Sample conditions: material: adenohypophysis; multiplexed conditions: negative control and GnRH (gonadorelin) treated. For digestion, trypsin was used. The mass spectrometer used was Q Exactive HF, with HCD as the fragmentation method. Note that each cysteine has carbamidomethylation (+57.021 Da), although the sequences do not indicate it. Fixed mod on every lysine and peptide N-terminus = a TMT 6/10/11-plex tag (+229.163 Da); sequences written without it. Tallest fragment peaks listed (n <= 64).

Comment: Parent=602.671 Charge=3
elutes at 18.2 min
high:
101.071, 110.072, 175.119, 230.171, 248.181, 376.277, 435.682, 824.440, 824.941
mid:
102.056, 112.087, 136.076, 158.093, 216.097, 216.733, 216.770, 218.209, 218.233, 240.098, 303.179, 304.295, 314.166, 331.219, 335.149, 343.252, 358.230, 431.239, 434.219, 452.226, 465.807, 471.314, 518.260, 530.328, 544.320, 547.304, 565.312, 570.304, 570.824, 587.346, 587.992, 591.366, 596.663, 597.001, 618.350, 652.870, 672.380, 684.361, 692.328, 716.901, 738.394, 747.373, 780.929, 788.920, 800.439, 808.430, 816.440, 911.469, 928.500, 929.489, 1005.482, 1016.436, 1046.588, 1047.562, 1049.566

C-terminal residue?
Arginine, i.e. R.

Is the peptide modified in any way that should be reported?
No, none.

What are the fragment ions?
175.119 is y1 +R, 738.394 is y10²⁺, 331.219 is b1 +T, 465.807 is b4²⁺ +LKE, 530.328 is b5²⁺ +E, 587.346 is b6²⁺ +N, 652.870 is b7²⁺ +M, 716.901 is b8²⁺ +Q, 780.929 is b9²⁺ +Q, 816.440 is b10²⁺ +A, 158.093 is y1-NH3, 596.663 is precursor-H2O³⁺, 597.001 is precursor-NH3³⁺, 101.071 is Q immonium, 102.056 is E immonium, 112.087 is R-NH3 immonium, 230.171 is tag ion

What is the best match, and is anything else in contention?
- TLKEENMQQAR - 99%

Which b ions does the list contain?
b1, b4, b5, b6, b7, b8, b9 and b10.

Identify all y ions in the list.
y1 and y10.

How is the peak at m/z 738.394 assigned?
The peak at m/z 738.394 is assigned to y10²⁺, which represents the last 10 residues (LKEENMQQAR), charge 2+.

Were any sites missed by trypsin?
1 missed, following K3.